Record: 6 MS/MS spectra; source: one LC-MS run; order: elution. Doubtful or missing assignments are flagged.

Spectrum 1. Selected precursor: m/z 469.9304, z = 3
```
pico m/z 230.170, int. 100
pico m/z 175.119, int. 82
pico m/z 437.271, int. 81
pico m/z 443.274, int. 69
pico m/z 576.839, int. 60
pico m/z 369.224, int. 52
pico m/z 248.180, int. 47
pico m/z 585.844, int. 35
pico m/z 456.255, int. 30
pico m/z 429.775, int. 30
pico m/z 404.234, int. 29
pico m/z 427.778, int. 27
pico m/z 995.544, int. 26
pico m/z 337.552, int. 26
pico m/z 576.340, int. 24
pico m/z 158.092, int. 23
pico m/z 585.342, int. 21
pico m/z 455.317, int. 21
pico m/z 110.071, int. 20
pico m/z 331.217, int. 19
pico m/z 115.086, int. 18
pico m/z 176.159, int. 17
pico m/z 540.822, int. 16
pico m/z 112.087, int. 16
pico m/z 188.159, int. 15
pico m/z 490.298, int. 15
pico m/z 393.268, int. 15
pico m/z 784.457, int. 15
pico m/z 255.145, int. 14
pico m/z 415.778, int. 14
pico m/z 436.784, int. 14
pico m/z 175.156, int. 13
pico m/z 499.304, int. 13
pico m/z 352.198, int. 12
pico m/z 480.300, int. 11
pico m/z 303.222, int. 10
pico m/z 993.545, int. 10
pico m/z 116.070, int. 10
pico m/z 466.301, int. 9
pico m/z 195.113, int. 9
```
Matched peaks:
- 175.119: y1 +R
- 369.224: y3 +PP
- 404.234: b2 +(tmt)-SS
- 429.775: b4++ +PK(tmt)
- 158.092: y1-NH3
- 255.145: y2-NH3
- 352.198: y3-NH3
- 437.271: parent-H3PO4+++
- 112.087: imm(R-NH3)
- 230.170: cleaved tag
Best match: (tmt)-SSPK(tmt)T(ph)PPR (65%) / something unlisted (35%)
Neutral mass: 1406.769 Da

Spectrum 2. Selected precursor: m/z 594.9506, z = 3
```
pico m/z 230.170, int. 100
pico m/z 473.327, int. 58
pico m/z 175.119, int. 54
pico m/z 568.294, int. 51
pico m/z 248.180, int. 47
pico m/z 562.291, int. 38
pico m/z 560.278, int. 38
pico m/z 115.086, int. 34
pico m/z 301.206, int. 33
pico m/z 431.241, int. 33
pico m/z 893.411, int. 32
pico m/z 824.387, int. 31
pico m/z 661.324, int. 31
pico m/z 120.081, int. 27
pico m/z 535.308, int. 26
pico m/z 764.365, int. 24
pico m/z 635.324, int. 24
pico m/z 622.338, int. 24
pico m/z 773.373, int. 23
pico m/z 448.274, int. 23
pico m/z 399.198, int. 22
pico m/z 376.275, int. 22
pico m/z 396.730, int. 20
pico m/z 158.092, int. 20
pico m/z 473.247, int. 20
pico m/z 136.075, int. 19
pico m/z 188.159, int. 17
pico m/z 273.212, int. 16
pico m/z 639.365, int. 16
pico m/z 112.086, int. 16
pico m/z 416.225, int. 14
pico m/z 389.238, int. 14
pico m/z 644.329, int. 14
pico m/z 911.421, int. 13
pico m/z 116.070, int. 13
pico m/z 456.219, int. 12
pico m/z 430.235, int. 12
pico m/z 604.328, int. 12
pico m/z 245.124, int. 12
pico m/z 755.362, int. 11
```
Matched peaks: none
Best match: unassigned
Neutral mass: 1781.830 Da

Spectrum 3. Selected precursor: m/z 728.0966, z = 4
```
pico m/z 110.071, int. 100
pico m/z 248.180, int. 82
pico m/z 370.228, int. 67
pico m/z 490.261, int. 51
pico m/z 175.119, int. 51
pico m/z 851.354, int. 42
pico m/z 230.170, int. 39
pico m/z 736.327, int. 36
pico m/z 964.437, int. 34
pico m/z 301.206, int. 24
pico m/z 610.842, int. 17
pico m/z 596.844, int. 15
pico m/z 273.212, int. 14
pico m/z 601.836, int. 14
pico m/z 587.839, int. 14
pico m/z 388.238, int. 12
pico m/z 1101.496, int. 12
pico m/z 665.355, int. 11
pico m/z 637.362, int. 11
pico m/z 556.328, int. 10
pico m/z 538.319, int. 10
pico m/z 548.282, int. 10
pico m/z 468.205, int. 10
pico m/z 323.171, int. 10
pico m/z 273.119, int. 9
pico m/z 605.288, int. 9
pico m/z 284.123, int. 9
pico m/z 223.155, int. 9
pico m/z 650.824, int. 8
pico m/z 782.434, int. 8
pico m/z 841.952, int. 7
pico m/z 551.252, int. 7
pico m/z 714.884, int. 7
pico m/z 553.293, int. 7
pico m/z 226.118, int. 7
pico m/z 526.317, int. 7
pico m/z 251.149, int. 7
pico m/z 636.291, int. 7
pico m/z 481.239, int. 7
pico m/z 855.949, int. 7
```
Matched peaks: none
Best match: no reliable match
Neutral mass: 2908.357 Da

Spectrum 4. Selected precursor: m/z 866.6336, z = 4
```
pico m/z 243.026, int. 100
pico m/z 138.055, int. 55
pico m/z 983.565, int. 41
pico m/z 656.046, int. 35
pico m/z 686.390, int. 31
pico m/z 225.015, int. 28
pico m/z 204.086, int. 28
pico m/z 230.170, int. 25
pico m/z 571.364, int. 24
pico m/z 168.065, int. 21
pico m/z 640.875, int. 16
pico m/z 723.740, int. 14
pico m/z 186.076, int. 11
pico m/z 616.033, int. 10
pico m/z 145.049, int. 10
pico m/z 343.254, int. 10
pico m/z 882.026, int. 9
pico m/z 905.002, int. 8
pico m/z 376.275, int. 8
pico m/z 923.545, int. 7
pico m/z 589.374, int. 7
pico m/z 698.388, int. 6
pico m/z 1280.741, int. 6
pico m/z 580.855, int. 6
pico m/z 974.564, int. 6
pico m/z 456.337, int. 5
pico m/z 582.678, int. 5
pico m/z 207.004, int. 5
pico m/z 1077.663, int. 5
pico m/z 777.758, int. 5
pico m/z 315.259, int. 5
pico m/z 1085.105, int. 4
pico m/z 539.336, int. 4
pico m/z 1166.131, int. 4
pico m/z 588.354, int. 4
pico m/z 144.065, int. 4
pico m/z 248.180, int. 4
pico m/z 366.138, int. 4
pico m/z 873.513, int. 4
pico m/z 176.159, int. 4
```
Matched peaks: none
Best match: no peptide assigned
Neutral mass: 3462.505 Da

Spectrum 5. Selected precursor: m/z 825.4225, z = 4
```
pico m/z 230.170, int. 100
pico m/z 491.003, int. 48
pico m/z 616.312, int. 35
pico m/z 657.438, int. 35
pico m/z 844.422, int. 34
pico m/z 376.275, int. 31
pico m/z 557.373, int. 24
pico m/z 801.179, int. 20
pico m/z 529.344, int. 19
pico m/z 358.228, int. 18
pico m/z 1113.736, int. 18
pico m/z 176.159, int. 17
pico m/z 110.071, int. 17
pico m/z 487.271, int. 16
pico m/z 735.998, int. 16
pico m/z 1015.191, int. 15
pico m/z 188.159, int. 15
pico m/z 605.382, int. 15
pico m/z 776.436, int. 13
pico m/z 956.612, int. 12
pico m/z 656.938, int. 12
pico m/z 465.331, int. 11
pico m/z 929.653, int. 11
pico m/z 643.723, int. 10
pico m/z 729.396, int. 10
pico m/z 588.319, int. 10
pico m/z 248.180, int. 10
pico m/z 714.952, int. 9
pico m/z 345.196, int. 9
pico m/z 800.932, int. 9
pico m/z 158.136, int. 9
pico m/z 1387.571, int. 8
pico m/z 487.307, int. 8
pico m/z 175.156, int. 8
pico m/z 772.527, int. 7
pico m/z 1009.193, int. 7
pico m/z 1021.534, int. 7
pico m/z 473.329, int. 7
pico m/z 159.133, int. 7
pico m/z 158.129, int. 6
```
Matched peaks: none
Best match: unassigned
Neutral mass: 3297.661 Da

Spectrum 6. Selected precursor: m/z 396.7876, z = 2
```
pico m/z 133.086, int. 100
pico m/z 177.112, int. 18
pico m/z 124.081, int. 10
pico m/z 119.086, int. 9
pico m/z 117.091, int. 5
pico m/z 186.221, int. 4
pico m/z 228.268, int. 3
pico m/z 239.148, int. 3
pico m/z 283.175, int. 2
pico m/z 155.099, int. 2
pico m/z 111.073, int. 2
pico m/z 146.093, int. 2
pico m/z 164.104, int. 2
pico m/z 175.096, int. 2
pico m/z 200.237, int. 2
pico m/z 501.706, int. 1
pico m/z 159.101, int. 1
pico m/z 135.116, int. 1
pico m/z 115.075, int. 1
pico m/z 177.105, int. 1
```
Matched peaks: none
Best match: no reliable match
Neutral mass: 791.561 Da

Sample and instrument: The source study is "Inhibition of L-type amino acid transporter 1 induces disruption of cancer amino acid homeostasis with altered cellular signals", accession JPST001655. The origin of the sample is Homo sapiens. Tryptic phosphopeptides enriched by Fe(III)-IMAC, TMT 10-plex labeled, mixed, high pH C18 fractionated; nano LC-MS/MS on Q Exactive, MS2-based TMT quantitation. Conditions of this sample: material: biliary tract cancer cells; strain: KKU-100; time: 30 min; extract: Fe(III)-IMAC phosphopeptide enrichment. Digestion enzyme: trypsin. The instrument in this experiment was Q Exactive.